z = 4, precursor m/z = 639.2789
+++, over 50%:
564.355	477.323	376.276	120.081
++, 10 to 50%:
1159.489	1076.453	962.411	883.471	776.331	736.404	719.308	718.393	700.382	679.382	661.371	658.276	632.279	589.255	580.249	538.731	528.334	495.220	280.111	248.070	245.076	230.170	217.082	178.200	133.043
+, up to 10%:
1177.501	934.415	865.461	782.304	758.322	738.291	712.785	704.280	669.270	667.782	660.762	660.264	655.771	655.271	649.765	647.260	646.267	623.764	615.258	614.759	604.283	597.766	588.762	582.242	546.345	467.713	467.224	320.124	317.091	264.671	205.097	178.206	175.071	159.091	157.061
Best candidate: DELHHSGWNTC(+57.02)SSC(+57.02)FGDSTK(+229.16)
Probability correct: 0.99
PTMs: carbamidomethylation on C11, carbamidomethylation on C14 and a TMT 6/10/11-plex tag on K20; Molecular formula: C103[13C]4H157N30[15N]O38S2; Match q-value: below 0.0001; Order not fixed by the main ion series: D1-E2, L3-H4, S13-C14
Assigned peaks: 120.081 (Imm-F); 133.043 (Imm-C(cam)); 157.061 (internal-SS-H2O); 159.091 (Imm-W); 175.071 (internal-SS); 205.097 (internal-FG); 217.082 (a2); 230.170 (whole tag); 245.076 (b2); 248.070 (internal-C(+57.02)S); 320.124 (internal-FGD); 376.276 (y1); 467.224 (a4); 477.323 (y2); 495.220 (b4); 538.731 (b9^2); 546.345 (y3-H2O); 564.355 (y3); 580.249 (b10-H2O^2); 589.255 (b10^2); 604.283 (a5); 632.279 (b5); 660.264 (b11-H2O^2); 660.762 (b11-NH3^2); 661.371 (y4-H2O); 669.270 (b11^2); 679.382 (y4); 712.785 (b12^2); 718.393 (y5-H2O); 719.308 (b6); 736.404 (y5); 758.322 (b7-H2O); 776.331 (b7); 865.461 (y6-H2O); 883.471 (y6); 934.415 (a8); 962.411 (b8); 1076.453 (b9); 1159.489 (b10-H2O); 1177.501 (b10)

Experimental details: The analysed material came from Mus musculus. Experimental condition: run type: fraction series; material: liver; genotype: Hlcs floxed; time: 24 h fasted; tmt mix: eGFP-injected control and iCre-injected Hlcs liver knockout; fraction: 24. Digestion enzyme: trypsin. The peptide ions were fragmented by HCD; the mass spectrometer was Orbitrap Fusion Lumos.